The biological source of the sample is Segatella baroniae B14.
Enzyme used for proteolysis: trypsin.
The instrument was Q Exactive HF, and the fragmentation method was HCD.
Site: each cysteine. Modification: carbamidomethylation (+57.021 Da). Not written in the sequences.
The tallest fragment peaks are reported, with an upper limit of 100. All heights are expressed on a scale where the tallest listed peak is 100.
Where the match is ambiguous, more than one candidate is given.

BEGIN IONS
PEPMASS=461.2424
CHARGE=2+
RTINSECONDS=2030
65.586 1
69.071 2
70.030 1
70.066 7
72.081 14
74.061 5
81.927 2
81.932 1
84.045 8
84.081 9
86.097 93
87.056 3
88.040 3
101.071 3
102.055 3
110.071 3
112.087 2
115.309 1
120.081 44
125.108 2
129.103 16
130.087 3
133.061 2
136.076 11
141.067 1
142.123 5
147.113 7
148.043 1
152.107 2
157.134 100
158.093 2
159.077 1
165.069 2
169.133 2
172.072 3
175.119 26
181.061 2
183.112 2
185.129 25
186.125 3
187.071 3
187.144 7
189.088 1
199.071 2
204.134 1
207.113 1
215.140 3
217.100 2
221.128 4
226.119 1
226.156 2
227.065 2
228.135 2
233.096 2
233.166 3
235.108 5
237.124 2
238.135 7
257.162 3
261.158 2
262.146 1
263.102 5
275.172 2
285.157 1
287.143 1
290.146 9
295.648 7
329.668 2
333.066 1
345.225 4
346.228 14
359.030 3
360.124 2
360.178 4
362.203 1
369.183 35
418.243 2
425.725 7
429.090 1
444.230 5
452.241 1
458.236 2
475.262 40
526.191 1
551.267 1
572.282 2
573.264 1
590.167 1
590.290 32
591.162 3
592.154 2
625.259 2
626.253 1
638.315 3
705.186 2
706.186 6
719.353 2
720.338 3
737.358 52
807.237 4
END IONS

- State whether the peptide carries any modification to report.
  Negative.

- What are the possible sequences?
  {"AIFDGKDR": "secure"}

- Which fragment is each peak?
  Imm-K-NH3 84.081, Imm-L/I 86.097, Imm-D 88.040, Imm-R-NH3 112.087, Imm-F 120.081, a2 157.134, y1-NH3 158.093, y1 175.119, b2 185.129, int GK 186.125, int IF-CO 233.166, int FD-CO 235.108, y4^2+ 238.135, int IF 261.158, int FD 263.102, y2 290.146, y5^2+ 295.648, y6-H2O^2+ 360.178, y6^2+ 369.183, y3 418.243, y7^2+ 425.725, prec-H2O^2+ 452.241, y4-NH3 458.236, y4 475.262, y5-H2O 572.282, y5-NH3 573.264, y5 590.290, y6-H2O 719.353, y6-NH3 720.338, y6 737.358

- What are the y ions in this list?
  y1, y2, y3, y4, y5, y6 and y7.

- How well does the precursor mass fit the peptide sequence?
  Theoretical m/z = 461.2431, thus error = -1.4 ppm.

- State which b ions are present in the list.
  b2.

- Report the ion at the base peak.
  Peak at m/z 157.134, assigned a2: the first 2 residues (AI), charge 1+, minus CO.